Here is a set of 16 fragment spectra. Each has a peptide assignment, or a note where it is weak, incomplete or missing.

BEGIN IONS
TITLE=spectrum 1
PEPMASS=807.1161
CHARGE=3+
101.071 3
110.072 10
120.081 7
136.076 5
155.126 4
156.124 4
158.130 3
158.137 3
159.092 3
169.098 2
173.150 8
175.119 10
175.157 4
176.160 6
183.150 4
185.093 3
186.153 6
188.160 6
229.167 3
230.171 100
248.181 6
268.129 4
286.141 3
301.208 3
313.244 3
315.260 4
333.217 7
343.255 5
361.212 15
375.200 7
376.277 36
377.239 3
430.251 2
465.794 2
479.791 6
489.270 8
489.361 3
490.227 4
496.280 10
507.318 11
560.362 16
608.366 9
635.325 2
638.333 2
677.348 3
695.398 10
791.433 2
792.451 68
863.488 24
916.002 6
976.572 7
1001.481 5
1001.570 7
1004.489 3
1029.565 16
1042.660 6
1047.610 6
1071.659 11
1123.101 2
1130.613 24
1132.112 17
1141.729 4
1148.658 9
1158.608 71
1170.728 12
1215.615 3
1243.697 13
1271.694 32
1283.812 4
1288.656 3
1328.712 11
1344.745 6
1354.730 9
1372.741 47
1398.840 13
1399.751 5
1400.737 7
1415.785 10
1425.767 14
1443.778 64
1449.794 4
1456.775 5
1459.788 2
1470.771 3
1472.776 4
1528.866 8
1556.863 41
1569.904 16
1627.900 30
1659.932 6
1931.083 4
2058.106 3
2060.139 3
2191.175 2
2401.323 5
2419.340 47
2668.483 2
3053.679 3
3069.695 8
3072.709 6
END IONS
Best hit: none found

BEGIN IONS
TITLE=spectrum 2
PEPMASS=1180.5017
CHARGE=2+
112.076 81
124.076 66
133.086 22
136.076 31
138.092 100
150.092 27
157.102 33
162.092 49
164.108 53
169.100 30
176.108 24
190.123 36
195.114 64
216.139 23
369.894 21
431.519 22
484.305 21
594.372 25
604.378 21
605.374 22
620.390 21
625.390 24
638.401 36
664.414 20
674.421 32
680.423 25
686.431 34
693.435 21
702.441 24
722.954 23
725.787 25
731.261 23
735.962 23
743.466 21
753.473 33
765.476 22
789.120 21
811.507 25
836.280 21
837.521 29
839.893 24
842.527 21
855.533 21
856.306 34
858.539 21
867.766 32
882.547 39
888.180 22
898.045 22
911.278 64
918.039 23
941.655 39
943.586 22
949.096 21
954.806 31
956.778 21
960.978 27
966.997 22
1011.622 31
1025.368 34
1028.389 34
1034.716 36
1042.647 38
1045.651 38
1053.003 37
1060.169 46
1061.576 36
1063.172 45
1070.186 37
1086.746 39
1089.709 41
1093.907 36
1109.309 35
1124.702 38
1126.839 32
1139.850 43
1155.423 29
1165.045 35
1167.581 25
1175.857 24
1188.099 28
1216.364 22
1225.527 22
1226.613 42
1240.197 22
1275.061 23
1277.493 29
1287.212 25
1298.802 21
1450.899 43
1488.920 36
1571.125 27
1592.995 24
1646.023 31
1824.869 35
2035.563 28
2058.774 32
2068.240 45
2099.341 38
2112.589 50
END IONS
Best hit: [+42.0106]-M[+15.9949]QGNTC[+57.0215]HRM[+15.9949]SFHPGRGC[+57.0215]PR
ID confidence: weak
Competing matches: none
Fragment annotation:
b10: 1277.493

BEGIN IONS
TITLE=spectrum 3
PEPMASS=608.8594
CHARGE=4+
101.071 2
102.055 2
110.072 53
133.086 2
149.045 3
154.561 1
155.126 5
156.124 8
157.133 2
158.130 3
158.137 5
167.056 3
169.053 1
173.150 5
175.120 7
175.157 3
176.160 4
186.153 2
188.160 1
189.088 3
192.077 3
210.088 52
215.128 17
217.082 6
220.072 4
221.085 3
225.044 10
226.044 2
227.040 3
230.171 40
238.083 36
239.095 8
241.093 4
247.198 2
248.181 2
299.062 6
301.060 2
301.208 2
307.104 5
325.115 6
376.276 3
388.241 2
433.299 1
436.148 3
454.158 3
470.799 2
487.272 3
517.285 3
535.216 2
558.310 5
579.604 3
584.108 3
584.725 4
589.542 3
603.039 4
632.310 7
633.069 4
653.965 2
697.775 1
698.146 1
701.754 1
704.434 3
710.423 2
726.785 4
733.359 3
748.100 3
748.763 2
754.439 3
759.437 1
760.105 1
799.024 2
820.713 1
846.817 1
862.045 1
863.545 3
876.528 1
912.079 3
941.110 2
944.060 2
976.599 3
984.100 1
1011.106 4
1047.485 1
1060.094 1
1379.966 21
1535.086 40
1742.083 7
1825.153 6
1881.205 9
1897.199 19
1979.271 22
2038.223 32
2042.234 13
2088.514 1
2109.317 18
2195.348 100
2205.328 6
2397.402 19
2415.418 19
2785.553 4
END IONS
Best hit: unidentified

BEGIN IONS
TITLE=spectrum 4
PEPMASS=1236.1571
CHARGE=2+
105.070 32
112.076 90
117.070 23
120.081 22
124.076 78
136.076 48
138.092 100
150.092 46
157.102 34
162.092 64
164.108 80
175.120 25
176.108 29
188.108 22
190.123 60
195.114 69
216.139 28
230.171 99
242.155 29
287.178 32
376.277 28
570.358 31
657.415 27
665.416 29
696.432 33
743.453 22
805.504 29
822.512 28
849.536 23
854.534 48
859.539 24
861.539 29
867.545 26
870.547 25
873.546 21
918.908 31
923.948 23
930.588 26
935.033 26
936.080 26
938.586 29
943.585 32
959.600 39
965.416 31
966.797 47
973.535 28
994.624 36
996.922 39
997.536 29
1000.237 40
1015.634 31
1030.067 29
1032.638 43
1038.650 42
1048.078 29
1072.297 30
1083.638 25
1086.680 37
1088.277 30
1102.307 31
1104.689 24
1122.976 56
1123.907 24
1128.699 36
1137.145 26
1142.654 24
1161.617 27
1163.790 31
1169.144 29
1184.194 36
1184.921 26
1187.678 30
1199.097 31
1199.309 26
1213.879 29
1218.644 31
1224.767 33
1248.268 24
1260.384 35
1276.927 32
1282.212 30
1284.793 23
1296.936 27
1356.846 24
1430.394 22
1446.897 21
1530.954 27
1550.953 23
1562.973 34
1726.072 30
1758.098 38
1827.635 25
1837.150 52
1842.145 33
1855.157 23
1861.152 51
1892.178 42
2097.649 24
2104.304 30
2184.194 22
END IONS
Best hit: no peptide assigned

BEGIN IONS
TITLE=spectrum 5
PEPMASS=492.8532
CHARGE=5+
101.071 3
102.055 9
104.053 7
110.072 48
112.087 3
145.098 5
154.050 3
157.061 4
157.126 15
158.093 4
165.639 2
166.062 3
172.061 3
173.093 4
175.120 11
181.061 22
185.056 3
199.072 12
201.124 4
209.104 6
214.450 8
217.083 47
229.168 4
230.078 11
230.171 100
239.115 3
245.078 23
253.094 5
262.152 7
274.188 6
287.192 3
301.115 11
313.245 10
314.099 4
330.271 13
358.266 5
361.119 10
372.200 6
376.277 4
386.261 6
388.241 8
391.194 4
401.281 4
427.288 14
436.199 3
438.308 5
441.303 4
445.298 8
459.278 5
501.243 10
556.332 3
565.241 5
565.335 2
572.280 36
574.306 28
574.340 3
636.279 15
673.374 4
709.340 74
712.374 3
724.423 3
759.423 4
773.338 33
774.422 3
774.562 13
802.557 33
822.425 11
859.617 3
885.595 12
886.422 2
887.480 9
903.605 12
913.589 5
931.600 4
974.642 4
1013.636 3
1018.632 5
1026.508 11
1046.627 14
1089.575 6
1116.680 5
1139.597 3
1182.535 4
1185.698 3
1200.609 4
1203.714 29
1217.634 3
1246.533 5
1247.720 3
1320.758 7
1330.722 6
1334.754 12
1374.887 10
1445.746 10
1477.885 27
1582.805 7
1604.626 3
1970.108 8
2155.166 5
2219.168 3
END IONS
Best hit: no confident match

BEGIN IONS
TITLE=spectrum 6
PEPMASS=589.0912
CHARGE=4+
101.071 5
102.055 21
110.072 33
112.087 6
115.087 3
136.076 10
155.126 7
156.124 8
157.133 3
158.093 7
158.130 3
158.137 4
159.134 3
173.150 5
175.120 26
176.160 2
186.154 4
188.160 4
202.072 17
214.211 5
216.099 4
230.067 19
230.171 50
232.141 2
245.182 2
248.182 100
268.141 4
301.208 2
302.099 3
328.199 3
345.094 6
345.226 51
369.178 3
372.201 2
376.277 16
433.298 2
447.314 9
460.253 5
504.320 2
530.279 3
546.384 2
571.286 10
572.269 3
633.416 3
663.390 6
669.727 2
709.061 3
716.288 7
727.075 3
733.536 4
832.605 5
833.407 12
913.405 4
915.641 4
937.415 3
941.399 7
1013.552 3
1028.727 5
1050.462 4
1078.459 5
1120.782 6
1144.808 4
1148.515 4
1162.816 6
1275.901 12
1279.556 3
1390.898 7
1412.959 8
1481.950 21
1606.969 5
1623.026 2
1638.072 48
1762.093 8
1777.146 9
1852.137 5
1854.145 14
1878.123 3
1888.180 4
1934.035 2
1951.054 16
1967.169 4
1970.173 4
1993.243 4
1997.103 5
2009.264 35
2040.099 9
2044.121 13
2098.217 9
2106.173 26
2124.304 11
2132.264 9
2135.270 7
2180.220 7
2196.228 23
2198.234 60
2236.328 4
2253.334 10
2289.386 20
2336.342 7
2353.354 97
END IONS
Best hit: not identified

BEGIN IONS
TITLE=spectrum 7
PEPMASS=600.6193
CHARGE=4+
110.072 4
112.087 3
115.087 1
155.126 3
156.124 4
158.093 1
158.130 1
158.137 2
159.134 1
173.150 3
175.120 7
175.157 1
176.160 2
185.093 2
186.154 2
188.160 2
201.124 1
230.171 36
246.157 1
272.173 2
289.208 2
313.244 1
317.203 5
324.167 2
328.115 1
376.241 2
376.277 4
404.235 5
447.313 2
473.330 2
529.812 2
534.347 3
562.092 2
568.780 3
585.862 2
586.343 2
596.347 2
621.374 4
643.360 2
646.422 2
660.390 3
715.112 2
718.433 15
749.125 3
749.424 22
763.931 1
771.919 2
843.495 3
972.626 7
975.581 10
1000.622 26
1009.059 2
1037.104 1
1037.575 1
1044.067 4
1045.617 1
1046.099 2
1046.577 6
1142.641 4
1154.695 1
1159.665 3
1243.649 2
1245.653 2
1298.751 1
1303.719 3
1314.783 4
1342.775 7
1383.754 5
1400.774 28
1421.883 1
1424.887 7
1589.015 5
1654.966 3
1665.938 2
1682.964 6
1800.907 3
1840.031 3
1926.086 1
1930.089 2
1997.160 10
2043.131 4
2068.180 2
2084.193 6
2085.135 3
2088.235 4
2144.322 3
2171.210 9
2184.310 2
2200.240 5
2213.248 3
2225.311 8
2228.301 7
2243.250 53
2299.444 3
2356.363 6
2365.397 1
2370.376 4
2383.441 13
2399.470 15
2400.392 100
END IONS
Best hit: none found

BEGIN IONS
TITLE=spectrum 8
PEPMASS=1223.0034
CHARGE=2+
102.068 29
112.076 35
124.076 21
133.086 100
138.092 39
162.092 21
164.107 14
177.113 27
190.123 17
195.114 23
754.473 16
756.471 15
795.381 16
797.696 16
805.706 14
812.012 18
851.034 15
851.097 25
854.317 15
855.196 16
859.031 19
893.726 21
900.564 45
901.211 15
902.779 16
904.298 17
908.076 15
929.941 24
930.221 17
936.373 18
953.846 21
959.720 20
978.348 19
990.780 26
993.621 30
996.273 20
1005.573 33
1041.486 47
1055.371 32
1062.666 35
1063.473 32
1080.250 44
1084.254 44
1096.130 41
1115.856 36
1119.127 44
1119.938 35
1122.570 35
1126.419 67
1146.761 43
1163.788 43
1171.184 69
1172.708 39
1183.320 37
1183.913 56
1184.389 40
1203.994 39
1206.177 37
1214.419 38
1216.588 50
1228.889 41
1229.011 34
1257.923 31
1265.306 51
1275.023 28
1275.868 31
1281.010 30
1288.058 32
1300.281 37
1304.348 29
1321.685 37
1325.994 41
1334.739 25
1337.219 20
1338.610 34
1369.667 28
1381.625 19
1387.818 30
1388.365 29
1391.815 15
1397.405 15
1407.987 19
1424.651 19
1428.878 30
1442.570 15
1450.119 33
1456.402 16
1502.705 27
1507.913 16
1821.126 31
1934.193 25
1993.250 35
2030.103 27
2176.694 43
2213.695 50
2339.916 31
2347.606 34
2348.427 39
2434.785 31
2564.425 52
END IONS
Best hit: not identified

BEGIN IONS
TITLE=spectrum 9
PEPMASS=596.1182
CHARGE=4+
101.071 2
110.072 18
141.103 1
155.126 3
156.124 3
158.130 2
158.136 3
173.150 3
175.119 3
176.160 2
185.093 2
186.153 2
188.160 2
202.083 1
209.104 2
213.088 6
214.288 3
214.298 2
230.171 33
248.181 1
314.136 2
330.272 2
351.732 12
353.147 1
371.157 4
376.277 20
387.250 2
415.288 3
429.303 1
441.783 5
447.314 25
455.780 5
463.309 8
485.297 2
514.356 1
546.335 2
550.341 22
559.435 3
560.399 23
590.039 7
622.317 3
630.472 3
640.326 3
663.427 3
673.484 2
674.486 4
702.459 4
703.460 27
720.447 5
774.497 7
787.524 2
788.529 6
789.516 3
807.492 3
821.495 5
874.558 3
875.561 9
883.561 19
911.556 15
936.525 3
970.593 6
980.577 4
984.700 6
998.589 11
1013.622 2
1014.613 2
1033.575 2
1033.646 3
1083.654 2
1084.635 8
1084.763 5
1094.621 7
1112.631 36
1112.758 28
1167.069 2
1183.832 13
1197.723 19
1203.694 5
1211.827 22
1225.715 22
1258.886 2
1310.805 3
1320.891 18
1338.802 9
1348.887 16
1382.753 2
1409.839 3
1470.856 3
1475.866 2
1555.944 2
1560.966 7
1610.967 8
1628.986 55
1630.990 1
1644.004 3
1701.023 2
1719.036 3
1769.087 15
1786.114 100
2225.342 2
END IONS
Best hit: unassigned

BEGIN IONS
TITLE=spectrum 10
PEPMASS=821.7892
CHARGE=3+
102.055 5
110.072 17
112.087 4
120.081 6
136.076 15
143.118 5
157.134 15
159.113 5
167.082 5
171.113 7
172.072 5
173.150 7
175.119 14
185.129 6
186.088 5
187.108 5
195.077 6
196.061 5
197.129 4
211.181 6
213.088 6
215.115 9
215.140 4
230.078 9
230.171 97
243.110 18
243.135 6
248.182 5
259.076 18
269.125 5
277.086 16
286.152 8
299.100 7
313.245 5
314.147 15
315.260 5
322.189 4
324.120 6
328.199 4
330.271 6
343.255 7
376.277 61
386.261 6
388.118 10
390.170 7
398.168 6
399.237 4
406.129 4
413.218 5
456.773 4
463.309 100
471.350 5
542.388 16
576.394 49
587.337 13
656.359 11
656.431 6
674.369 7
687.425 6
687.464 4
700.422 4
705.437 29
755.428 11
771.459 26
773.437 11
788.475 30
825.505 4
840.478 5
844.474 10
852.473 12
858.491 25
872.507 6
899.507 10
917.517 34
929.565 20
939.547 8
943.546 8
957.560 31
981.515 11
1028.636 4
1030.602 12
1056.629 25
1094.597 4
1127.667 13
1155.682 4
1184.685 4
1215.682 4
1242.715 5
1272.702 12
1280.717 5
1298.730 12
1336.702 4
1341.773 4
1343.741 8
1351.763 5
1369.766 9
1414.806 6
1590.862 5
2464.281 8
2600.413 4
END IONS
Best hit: not identified

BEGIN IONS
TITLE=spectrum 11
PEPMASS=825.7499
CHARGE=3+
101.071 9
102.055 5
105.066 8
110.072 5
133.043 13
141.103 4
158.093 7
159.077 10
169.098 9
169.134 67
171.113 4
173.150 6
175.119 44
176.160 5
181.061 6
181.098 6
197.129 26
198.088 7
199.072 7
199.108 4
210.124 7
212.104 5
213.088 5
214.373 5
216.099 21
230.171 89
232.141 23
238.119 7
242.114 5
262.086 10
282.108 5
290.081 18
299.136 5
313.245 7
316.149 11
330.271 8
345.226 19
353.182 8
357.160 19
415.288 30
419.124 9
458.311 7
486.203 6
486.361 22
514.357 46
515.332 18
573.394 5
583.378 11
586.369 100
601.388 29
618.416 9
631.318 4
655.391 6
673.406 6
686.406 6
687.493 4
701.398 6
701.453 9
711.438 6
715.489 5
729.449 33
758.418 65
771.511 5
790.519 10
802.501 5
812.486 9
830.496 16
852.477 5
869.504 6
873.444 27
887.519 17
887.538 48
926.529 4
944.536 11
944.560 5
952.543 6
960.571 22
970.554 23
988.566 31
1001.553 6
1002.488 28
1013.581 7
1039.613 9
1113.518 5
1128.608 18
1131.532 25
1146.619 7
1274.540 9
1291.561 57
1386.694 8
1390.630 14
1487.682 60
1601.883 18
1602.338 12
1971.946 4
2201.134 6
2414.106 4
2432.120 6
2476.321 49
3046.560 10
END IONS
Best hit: none found

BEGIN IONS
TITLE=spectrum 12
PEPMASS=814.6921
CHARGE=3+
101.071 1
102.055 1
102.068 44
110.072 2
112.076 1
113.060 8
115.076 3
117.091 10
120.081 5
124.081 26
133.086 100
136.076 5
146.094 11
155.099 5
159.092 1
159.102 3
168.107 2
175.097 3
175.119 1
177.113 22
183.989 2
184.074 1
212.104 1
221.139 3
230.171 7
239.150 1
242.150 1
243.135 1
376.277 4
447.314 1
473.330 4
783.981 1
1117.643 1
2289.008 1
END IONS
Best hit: no confident match

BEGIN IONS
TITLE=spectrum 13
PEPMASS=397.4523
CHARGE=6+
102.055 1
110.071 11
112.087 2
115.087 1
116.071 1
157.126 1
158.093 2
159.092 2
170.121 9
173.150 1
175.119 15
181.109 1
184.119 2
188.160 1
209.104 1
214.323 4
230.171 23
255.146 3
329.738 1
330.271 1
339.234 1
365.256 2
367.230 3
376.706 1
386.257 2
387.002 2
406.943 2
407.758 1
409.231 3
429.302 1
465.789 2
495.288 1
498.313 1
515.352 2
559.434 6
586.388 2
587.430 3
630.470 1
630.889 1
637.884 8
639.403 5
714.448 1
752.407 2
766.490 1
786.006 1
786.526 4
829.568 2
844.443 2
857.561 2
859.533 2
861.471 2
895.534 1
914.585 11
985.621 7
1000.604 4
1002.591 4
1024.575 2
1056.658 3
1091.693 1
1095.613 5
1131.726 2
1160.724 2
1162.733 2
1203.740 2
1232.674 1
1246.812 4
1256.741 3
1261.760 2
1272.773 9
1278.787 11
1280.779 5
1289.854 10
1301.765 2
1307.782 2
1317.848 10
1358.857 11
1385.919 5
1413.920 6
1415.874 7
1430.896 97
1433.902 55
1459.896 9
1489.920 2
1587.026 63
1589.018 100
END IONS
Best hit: unassigned

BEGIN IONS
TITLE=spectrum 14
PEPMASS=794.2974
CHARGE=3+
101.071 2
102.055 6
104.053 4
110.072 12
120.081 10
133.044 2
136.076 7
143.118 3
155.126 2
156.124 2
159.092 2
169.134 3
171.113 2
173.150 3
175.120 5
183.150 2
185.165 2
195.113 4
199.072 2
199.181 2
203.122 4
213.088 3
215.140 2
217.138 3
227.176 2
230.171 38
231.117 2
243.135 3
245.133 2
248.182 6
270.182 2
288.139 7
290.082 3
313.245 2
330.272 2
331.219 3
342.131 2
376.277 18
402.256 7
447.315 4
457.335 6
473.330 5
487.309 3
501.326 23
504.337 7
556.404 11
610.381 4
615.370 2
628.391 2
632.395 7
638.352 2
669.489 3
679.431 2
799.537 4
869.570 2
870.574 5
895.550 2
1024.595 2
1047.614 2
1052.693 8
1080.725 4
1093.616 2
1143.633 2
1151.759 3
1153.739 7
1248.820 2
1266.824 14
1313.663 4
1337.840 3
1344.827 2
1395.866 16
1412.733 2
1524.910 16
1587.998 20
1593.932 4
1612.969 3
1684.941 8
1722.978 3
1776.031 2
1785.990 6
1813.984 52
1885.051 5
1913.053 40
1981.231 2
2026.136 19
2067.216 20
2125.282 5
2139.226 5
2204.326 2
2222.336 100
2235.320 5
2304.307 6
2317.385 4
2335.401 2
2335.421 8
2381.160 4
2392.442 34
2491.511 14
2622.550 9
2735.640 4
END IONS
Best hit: unidentified

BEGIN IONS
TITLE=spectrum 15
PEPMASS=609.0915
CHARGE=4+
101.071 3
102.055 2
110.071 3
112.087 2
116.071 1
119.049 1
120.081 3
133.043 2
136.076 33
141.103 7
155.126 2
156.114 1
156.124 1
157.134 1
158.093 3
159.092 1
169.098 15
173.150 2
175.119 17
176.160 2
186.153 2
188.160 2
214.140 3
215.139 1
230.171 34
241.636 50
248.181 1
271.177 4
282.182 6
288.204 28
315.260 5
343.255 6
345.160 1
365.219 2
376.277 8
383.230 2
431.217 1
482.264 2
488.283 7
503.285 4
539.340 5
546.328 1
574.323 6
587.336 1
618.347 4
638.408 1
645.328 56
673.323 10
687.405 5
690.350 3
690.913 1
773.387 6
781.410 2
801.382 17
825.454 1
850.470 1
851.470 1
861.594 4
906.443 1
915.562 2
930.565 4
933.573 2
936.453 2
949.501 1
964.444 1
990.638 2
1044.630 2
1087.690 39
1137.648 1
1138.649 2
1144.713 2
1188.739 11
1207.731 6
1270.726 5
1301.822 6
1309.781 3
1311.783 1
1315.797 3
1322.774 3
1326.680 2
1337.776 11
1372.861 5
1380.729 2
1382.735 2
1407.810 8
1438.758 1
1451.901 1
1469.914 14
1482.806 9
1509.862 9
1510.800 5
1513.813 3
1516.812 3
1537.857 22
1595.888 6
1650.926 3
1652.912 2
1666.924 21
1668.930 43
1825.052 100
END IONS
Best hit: unidentified

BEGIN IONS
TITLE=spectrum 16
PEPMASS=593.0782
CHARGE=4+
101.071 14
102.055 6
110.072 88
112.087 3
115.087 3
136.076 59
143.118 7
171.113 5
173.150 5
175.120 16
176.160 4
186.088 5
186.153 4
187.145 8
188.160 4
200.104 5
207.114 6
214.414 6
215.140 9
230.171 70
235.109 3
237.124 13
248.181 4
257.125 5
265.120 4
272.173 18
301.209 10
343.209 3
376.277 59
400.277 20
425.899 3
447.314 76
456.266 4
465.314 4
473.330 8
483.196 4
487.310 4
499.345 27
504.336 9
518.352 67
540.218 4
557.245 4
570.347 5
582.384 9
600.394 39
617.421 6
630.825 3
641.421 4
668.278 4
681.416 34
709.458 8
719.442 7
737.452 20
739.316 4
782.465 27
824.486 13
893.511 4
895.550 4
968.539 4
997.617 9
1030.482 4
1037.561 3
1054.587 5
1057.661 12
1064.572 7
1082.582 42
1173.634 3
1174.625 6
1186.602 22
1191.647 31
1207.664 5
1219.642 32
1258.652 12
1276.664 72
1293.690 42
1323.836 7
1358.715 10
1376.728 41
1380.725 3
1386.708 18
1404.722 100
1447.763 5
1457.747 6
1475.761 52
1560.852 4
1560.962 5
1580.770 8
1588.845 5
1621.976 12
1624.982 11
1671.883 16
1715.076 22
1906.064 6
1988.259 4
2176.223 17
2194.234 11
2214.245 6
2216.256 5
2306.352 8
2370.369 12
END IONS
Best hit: not identified

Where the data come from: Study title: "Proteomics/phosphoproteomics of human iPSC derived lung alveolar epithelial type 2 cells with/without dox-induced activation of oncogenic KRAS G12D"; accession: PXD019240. The sample comes from Homo sapiens. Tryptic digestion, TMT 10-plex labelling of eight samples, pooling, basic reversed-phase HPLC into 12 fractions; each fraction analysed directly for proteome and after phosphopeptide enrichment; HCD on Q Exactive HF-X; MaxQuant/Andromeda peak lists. Peptides were generated by digestion with trypsin. Measurements were performed with Q Exactive HF-X as the instrument. Fragment peaks have been charge-reduced to 1+ wherever their charge could be determined.